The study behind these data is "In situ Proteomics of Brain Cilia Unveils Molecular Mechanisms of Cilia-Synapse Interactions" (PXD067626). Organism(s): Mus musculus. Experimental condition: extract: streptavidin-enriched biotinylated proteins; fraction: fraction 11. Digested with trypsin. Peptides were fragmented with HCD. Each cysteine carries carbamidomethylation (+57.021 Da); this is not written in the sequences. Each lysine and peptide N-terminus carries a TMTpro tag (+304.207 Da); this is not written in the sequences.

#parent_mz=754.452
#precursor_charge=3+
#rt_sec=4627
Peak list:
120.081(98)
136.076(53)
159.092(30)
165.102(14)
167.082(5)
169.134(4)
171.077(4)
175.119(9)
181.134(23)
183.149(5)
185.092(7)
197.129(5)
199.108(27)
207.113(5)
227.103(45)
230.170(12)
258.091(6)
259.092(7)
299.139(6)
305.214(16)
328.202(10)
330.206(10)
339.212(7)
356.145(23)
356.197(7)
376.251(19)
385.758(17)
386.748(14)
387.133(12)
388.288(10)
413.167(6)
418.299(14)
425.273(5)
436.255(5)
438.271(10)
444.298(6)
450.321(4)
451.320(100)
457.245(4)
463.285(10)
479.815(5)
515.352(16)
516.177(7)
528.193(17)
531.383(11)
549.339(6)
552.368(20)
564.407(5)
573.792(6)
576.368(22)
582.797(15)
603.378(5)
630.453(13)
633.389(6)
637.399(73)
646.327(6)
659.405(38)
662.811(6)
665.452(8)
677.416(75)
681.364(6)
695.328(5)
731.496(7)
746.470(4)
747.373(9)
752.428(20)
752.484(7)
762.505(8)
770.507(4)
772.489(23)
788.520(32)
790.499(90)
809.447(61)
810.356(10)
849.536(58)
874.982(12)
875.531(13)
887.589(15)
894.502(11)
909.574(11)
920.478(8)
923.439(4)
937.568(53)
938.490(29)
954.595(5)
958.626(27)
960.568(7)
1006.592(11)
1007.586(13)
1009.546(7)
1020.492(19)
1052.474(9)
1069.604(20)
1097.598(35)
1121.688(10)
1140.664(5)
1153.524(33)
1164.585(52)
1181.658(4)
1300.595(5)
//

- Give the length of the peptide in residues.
  Number of residues: 15.

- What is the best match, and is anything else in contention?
  ILVTGVAYYQPSLTK
Posterior probability: 99%

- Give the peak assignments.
  imm Y: 136.08
tag ion: 305.21
b_1: 418.30
y_5++: 425.27
y_1: 451.32
b_2: 531.38
y_2: 552.37
b_3: 630.45
y_3: 665.45
b_4: 731.50
y_4: 752.48
b_5-H2O: 770.51
b_5: 788.52
y_5: 849.54
b_6: 887.59
b_7: 958.63
y_6-NH3: 960.57
b_8: 1121.69
y_7: 1140.66

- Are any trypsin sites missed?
  Count: 0.

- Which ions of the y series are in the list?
  y1, y2, y3, y4, y5 and y7.

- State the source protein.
  Epimerase family protein SDR39U1 (Sdr39u1, Q5M8N4), residues 104 to 118.